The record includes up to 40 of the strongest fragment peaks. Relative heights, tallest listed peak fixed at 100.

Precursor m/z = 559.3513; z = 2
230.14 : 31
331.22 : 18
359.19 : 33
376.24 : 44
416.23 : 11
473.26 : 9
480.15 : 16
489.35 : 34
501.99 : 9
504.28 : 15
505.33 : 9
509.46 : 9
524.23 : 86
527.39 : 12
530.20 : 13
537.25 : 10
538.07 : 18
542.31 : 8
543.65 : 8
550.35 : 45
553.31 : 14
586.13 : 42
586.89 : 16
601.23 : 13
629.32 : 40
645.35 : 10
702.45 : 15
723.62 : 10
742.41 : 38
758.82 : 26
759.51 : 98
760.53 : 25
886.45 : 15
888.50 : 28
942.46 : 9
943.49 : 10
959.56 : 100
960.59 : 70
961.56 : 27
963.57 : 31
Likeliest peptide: [+229.1629]-EGGGVIK[+229.1629] (confidence 0.99)
Theoretical neutral mass: 1116.6909 Da | Error: -2.5 ppm | Matched intensity: 40% | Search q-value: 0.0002 | From protein: Aldehyde oxidase 1 (Aox1, Q9Z0U5) | Residues: 450-456 | Protein's organism: Rattus norvegicus | Order not shown by the fragments: none
Ion assignments: 331.22 [a1], 359.19 [b1], 376.24 [y1], 416.23 [b2], 473.26 [b3], 489.35 [y2], 530.20 [b4], 550.35 [precursor-H2O++], 629.32 [b5], 645.35 [y4], 702.45 [y5], 742.41 [b6], 759.51 [y6], 760.53 [y6 iso1]

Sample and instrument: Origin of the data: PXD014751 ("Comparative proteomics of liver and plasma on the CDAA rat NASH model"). The sample derives from Rattus norvegicus. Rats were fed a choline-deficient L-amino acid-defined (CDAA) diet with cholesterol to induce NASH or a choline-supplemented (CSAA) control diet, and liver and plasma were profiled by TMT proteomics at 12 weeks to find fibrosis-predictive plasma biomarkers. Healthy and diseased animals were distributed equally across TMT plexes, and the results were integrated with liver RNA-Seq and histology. Conditions of this sample: strain: Han Wistar (RjHan:WI); time: 12 weeks on diet; diet: CDAA and CSAA animals mixed in one TMT plex. Cleavage enzyme: trypsin. The mass spectrometer used was Orbitrap Fusion Lumos, with CID as the fragmentation method. MS2 resolution: low (0.5 m/z tolerance).